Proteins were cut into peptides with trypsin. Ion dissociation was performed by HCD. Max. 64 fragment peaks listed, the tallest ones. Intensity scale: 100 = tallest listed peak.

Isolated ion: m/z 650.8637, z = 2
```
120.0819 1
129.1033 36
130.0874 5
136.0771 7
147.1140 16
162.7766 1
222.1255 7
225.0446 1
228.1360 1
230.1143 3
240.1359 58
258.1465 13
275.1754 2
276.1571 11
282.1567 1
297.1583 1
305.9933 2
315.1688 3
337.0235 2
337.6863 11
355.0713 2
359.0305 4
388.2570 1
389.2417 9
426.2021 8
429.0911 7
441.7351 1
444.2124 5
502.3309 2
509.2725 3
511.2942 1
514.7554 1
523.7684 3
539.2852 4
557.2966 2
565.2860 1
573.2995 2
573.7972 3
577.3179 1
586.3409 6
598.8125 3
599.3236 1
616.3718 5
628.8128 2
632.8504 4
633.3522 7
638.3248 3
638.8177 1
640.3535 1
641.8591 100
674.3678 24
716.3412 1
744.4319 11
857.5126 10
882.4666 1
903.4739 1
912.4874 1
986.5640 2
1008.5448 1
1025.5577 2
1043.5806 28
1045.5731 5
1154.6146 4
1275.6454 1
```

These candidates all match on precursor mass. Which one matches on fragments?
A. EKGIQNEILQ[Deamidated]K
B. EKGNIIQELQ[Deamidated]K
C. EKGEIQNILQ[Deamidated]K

C
In terms of matched b and y ions, the counts are 12 for A, 11 for B and 16 for C.

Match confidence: almost certain
Fragment matches: 129.10 y1-H2O; 130.09 y1-NH3; 147.11 y1; 228.14 internal-NI; 240.14 b2-H2O; 258.15 b2; 276.16 y2; 297.16 b3-H2O; 315.17 b3; 389.24 y3; 426.20 b4-H2O; 444.21 b4; 502.33 y4; 539.29 b5-H2O; 557.30 b5; 586.34 y10++; 616.37 y5; 641.86 p-H2O++; 744.43 y6; 857.51 y7; 912.49 b8; 986.56 y8; 1008.54 b9-NH3; 1043.58 y9; 1154.61 b10